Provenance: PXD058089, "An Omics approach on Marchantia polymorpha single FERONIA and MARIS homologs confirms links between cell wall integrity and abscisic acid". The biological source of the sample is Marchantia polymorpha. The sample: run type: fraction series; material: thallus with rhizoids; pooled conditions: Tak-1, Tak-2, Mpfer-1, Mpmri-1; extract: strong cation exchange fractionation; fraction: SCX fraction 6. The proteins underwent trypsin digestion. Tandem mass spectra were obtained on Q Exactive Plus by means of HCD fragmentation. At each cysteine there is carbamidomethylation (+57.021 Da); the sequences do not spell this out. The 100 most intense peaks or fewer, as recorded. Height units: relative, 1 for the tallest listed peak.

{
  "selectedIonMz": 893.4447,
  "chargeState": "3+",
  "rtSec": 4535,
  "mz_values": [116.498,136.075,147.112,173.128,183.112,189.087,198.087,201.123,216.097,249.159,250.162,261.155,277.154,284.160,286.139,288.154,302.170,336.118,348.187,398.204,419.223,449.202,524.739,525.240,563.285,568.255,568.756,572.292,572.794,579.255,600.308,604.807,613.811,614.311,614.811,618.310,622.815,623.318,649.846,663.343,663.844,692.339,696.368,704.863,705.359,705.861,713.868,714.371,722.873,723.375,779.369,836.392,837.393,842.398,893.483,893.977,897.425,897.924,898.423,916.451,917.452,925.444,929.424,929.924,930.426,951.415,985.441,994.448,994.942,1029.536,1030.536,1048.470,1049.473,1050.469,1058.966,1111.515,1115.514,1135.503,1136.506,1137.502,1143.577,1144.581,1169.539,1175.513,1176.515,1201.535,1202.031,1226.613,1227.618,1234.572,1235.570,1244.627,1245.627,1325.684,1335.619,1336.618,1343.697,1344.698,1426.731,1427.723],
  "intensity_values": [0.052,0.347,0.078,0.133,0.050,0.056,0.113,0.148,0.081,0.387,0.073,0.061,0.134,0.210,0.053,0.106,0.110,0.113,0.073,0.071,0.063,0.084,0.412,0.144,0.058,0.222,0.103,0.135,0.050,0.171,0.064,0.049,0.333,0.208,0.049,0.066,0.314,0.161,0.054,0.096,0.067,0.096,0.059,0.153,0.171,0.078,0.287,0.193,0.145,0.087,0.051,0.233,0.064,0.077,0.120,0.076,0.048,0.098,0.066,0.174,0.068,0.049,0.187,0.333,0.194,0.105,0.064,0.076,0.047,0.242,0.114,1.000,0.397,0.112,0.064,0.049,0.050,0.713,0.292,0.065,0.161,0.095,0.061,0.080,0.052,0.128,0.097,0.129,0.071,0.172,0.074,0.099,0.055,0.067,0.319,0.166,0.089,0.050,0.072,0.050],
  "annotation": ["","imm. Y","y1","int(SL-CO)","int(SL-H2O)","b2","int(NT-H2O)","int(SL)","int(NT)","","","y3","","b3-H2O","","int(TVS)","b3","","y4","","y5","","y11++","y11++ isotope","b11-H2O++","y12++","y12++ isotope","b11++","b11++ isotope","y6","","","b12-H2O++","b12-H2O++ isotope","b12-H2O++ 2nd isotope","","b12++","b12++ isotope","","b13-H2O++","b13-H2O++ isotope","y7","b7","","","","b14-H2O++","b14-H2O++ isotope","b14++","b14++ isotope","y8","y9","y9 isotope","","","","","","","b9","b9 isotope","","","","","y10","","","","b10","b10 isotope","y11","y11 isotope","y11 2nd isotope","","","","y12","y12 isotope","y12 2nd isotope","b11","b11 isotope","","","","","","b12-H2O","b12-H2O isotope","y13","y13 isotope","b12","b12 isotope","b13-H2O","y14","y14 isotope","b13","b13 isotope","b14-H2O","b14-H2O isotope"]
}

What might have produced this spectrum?
#1 TSLVGHTGYINTVTVSPDGSLCASGGK (confidence 0.99)
Probably co-isolated: LYGDLEEPTEQQVWM(ox)SHGDEAVK, charge 3, m/z 893.08; its peaks: b2 277.15, b4 449.20, y6 618.31, y8 842.40, y10 1175.51